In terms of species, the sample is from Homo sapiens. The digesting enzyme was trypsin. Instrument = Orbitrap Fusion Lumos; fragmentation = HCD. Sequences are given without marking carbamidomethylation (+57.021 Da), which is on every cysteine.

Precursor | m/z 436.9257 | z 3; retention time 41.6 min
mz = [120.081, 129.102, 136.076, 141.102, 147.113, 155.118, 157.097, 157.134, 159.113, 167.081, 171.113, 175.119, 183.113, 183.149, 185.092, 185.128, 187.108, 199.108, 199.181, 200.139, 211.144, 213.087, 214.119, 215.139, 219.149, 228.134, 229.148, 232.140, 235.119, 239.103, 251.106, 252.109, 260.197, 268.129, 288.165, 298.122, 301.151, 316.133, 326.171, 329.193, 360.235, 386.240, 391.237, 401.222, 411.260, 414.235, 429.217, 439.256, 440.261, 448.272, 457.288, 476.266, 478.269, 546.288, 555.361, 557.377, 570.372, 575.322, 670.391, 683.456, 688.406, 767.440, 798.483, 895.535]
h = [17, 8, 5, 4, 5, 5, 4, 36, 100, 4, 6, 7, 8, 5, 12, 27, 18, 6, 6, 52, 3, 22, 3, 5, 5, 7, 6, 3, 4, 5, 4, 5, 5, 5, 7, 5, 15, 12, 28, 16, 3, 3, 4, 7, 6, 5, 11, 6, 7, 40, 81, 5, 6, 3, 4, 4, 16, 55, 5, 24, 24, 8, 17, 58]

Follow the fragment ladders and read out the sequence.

From precursor m/z 436.9257 and charge 3+, the neutral mass comes to 1307.755 Da.

y series, read from the C-terminus, starting from water plus a proton (19.018):
y1 147.113: +128.095 = K
y3 360.235: +213.122 = a gap consistent with G + R, or N + V
y4 457.288: +97.053 = P
y5 570.372: +113.084 = L/I
y6 683.456: +113.084 = L/I
y7 798.483: +115.027 = D
y8 895.535: +97.052 = P
Step from the final y ion to the whole peptide (MH+): 413.23 = a gap, left open

b ions: N-terminus first, starting mass one proton (1.007):
b2 187.108: +186.101 = a gap consistent with S + V
b3 301.151: +114.043 = N
b4 414.235: +113.084 = L/I

Reading, N- to C-terminus: <gap 186.101>NLPDLLP<gap 213.122>K (unresolved stretches are given as masses). Each L may be isoleucine.

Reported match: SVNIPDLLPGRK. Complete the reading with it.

- SV: calculated 186.100, observed 186.101
- GR: calculated 213.123, observed 213.122
The peptide's calculated mass is 1307.756 Da.

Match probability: 99%
Assigned peaks: 129.102 y1-H2O, 147.113 y1, 159.113 a2, 183.149 int(IP-CO), 185.092 int(PD-CO), 187.108 b2, 200.139 int(NI-CO), 211.144 int(IP), 213.087 int(PD), 214.119 int(VN), 228.134 int(NI), 229.148 y4 2+, 301.151 b3, 326.171 int(IPD), 360.235 y3, 386.240 a4, 414.235 b4, 439.256 int(IPDL), 440.261 y4-NH3, 448.272 y8 2+, 457.288 y4, 570.372 y5, 683.456 y6, 798.483 y7, 895.535 y8